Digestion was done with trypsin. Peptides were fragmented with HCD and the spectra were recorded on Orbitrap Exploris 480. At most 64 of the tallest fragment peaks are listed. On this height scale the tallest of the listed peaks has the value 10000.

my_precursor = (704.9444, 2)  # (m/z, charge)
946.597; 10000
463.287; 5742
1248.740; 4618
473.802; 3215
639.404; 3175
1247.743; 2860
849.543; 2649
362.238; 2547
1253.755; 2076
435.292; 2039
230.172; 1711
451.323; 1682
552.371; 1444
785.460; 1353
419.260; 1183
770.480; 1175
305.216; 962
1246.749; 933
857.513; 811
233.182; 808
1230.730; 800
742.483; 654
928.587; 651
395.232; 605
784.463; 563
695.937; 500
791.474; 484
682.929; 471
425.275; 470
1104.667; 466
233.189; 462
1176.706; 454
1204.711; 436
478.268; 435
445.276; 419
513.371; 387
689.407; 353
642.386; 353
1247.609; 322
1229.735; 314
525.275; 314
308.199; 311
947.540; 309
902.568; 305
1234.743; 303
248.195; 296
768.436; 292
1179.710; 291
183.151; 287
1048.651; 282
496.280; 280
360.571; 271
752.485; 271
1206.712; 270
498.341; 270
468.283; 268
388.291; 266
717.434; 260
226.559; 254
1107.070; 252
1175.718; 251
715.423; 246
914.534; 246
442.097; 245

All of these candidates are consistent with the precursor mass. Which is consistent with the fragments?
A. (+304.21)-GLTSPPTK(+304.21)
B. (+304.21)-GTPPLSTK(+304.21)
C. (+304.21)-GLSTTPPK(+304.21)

(B)
Match counts for b and y ions: 4 for A, 12 for B and 2 for C.

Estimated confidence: 99%
Marked peaks:
451.323 y(1)
552.371 y(2)
639.404 y(3)
752.485 y(4)
849.543 y(5)
425.275 y(5)^2
946.597 y(6)
473.802 y(6)^2
362.238 b(1)
463.287 b(2)
770.480 b(5)
857.513 b(6)
928.587 y(6)-H2O
445.276 b(2)-H2O
435.292 a(2)
742.483 a(5)
695.937 precursor-H2O^2
308.199 internal PPL
395.232 internal PPLS
496.280 internal PPLST
305.216 tag ion